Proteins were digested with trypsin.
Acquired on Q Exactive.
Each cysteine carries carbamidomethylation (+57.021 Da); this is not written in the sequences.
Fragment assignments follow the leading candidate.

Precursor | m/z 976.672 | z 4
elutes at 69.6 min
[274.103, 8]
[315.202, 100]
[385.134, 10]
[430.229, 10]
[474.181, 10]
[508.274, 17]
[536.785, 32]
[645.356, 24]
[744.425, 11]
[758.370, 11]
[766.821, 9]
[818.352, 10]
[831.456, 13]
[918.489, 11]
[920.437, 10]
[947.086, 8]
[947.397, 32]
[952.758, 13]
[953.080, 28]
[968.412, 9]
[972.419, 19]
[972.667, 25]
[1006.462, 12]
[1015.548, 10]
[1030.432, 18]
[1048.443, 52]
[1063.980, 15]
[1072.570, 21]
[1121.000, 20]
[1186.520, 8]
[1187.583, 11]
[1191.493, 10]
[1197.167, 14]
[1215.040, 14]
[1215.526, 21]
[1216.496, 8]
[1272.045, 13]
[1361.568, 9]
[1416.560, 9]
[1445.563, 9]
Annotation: 274.103 b_3, 315.202 y_3, 385.134 b_4-H2O, 430.229 y_4, 474.181 b_5, 508.274 y_10++, 536.785 y_11++, 645.356 y_6, 744.425 y_7, 766.821 b_15++, 818.352 b_8, 831.456 y_8, 918.489 y_9, 920.437 y_18++, 947.397 b_9, 972.419 precursor-NH3++++, 972.667 precursor-NH3++++ M+1, 1006.462 y_20++, 1015.548 y_10, 1030.432 b_10-H2O, 1048.443 b_10, 1063.980 y_21++, 1072.570 y_11, 1121.000 y_22++, 1186.520 y_23++, 1187.583 y_12, 1197.167 b_35+++, 1215.040 y_24++, 1272.045 y_25++, 1361.568 b_13, 1416.560 b_27++
Proposed peptide: DASEASKEETPSENGMNN[+0.9840]GDHEVASEDGPSSVSKDPAK - 95%
PTMs: deamidation on N18 | Calculated mass: 3902.6508 Da | Share of listed intensity explained: 83% | Precursor neutral mass: 3902.659 Da